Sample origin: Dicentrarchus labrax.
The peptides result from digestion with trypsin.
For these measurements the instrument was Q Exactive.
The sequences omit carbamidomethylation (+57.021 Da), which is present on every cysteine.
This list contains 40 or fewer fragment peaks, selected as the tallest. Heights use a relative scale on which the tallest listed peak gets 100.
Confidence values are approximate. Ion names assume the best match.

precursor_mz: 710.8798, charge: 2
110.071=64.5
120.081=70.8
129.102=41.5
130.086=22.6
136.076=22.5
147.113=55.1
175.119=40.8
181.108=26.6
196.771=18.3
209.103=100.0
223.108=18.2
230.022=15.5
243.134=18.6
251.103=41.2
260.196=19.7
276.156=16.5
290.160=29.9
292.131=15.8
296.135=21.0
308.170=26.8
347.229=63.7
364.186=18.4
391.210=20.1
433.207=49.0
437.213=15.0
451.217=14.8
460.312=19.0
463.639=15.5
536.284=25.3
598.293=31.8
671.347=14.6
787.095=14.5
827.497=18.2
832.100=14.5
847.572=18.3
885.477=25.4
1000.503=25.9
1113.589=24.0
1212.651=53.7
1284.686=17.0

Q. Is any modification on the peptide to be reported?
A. No, none to report.

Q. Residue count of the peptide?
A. Residue count: 13.

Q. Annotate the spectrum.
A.
  110.071 immonium H
  175.119 y_1
  181.108 a_2
  209.103 b_2
  290.160 b_3-H2O
  308.170 b_3
  536.284 b_5
  671.347 y_6
  885.477 y_8
  1000.503 y_9
  1113.589 y_10
  1212.651 y_11

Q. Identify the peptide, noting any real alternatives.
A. HAVLDITPNAVDR (prob. 99%)

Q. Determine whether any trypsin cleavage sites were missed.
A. No, none.